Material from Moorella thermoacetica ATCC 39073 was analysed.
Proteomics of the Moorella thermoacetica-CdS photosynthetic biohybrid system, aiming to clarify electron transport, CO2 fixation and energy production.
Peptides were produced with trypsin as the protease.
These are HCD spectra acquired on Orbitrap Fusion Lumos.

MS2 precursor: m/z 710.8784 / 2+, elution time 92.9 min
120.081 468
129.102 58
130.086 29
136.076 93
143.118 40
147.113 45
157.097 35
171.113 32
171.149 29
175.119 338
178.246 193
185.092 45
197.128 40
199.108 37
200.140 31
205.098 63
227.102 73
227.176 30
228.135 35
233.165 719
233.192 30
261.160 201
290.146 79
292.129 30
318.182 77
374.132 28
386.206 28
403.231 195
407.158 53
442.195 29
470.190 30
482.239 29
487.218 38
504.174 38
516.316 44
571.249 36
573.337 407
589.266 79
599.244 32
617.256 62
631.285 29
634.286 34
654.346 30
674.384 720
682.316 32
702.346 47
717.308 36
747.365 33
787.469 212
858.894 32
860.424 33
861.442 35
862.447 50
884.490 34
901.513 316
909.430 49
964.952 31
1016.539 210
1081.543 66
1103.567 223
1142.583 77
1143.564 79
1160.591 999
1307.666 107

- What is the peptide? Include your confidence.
  LFGSDNLTGILDR (almost certain)

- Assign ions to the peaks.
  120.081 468 imm F
129.102 58 none
130.086 29 none
136.076 93 none
143.118 40 int(GI-CO)
147.113 45 none
157.097 35 none
171.113 32 int(GI)
171.149 29 none
175.119 338 y1
178.246 193 none
185.092 45 none
197.128 40 none
199.108 37 none
200.140 31 int(NL-CO)
205.098 63 int(FG)
227.102 73 none
227.176 30 int(IL)
228.135 35 int(NL)
233.165 719 a2
233.192 30 none
261.160 201 b2
290.146 79 y2
292.129 30 int(FGS)
318.182 77 b3
374.132 28 int(GSDN)
386.206 28 y3-NH3
403.231 195 y3
407.158 53 int(FGSD)
442.195 29 none
470.190 30 none
482.239 29 none
487.218 38 none
504.174 38 none
516.316 44 y4
571.249 36 none
573.337 407 y5
589.266 79 none
599.244 32 none
617.256 62 b6-NH3
631.285 29 none
634.286 34 b6
654.346 30 none
674.384 720 y6
682.316 32 none
702.346 47 none
717.308 36 none
747.365 33 b7
787.469 212 y7
858.894 32 none
860.424 33 none
861.442 35 none
862.447 50 none
884.490 34 y8-NH3
901.513 316 y8
909.430 49 none
964.952 31 none
1016.539 210 y9
1081.543 66 none
1103.567 223 y10
1142.583 77 y11-H2O
1143.564 79 y11-NH3
1160.591 999 y11
1307.666 107 y12

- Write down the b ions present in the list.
  b2, b3, b6 and b7.

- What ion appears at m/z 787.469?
  Ion: y7. m/z: 787.469. Corresponds to the last 7 residues (LTGILDR), charge 1+.

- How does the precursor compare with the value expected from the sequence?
  Using the theoretical m/z of 710.8752, one obtains an error of +4.5 ppm.

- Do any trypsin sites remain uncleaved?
  No missed cleavages.